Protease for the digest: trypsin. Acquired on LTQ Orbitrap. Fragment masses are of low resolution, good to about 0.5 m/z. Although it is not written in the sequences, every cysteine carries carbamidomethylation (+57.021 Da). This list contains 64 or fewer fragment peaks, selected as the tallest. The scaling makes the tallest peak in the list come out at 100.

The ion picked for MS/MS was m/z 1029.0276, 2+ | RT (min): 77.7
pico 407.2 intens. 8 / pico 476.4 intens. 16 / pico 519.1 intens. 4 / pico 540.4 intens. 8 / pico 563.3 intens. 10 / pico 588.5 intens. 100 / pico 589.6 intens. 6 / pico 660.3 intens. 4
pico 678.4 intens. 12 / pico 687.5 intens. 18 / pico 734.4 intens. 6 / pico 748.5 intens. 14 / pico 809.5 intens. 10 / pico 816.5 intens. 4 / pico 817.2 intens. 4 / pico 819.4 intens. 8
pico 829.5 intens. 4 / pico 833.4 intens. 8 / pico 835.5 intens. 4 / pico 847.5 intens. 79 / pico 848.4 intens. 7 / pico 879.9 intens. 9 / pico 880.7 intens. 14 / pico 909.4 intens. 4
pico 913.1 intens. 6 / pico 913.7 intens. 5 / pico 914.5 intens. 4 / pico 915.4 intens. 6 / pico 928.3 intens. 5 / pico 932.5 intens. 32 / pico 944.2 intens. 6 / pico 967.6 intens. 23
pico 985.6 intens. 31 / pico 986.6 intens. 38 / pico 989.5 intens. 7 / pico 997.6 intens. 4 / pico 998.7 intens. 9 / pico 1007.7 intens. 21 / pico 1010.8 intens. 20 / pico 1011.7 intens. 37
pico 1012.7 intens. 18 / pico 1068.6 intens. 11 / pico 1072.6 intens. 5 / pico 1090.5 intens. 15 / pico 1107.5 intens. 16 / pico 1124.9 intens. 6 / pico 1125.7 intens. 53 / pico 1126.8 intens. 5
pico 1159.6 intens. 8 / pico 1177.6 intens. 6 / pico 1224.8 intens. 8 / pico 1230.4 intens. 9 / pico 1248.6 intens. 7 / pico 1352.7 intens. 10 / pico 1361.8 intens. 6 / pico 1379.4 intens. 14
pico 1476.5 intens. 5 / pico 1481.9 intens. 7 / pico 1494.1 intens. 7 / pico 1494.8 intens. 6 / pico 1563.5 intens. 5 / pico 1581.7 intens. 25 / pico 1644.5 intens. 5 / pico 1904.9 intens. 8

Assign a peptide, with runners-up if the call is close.
AIDIYEQVGTSAMDSPLLK(+6)
How sure: 0.99

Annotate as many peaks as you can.
y4 at 476.4 | y5 at 563.3 | y6-H2O at 660.3 | y6 at 678.4 | y7 at 809.5 | b7-NH3 at 816.5 | b7 at 833.4 | y16²⁺ at 879.9 | b8-NH3 at 915.4 | b8 at 932.5 | y9 at 967.6 | b9 at 989.5 | y10 at 1068.6 | b10-H2O at 1072.6 | b10 at 1090.5 | y11-H2O at 1107.5 | y11 at 1125.7 | y11 13C at 1126.8 | b11-H2O at 1159.6 | b11 at 1177.6 | b12 at 1248.6 | y13 at 1352.7 | b14-H2O at 1476.5 | y14 at 1481.9 | b14 at 1494.8 | b15 at 1581.7 | b18 at 1904.9

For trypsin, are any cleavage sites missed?
Zero.